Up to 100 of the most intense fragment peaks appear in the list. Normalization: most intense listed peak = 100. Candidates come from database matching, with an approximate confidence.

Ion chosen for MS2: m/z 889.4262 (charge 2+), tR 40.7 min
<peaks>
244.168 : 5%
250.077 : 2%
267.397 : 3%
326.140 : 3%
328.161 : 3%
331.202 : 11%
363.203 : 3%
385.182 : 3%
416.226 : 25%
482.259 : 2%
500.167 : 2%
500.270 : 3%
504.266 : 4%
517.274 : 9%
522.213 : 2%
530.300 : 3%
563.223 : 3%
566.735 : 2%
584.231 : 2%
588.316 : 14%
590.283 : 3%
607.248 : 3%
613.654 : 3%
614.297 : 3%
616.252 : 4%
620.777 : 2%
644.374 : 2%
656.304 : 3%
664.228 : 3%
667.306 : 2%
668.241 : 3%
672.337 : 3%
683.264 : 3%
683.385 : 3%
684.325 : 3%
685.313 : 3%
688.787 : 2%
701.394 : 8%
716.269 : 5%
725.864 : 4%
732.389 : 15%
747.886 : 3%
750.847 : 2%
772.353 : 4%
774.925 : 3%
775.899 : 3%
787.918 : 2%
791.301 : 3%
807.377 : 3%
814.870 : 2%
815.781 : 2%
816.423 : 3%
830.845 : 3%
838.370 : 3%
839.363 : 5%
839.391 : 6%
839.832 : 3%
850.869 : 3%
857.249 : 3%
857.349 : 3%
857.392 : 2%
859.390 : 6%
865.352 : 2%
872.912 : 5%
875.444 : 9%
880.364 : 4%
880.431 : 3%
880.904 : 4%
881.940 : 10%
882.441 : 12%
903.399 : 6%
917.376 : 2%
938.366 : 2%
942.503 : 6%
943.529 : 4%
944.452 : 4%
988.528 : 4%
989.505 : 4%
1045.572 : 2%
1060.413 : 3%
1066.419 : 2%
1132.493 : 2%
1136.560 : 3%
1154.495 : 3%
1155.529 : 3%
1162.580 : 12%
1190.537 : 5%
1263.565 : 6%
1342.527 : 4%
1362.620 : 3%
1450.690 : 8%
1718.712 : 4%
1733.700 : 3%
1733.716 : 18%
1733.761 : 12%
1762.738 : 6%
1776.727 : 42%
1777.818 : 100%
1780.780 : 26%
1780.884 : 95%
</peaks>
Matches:
#1 VNNGGC[Propionamide]SSLC[Propionamide]LATPGSR [0.99]
Modifications: propionamide on C6 and propionamide on C10
Calculated mass: 1776.8247 Da
Precursor mass error: +7.4 ppm
Protein: Prolow-density lipoprotein receptor-related protein 1 (LRP1, Q07954)
Position in protein: 809-825
Protein's organism: Homo sapiens
Stretches of unproven order: V1-N3, G5-C6, P14-R17
Fragment assignments:
416.226,y(4)
588.316,y(6)
1162.580,y(11)
517.274,y(5)
875.444,y(8)
701.394,y(7)
1450.690,y(14)
903.399,b(9)
1190.537,b(11)
880.904,prec-NH3++
616.252,b(6)
988.528,y(9)
328.161,b(3)
880.431,prec-H2O++
1362.620,b(13)
683.385,y(7)-H2O
385.182,b(4)
1060.413,b(10)-NH3

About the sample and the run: The sample derives from Homo sapiens. Sample details: material: cerebral cortex; clinical group: chronic traumatic encephalopathy; extract: sarkosyl-insoluble fraction. Proteolysis: trypsin. MS instrument: timsTOF Pro.